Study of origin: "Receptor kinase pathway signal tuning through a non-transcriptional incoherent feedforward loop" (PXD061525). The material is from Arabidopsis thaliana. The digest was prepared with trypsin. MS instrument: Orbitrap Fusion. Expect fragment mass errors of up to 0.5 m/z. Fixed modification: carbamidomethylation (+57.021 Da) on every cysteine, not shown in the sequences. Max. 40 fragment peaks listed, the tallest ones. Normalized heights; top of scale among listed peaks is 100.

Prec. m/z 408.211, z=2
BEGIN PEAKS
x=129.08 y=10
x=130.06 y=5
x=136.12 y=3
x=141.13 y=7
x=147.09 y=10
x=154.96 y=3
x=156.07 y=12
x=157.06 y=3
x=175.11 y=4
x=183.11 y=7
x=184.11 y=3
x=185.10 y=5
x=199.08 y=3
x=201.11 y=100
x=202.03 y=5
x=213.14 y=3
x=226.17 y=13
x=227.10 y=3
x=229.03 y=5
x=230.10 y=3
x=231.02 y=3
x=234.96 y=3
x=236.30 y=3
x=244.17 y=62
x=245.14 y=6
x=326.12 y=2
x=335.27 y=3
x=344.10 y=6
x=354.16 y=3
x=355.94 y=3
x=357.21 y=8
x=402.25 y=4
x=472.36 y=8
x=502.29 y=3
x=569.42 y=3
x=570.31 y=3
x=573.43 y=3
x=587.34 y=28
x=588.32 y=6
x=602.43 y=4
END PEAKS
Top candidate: DIDDLPK
Confidence: 0.99
Mods: none; Calculated mass: 814.4072 Da; Explained intensity: 71%; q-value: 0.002; Source protein: Acetate/butyrate--CoA ligase AAE7, peroxisomal (AAE7, Q8VZF1); Protein positions: 8-14; Observed mass: 814.407 Da
Annotation: y1-H2O at 129.08, y1 at 147.09, a2 at 201.11, y2-H2O at 226.17, b2 at 229.03, y2 at 244.17, b3-H2O at 326.12, b3 at 344.10, y3 at 357.21, y4 at 472.36, y5-NH3 at 570.31, y5 at 587.34, y5 iso1 at 588.32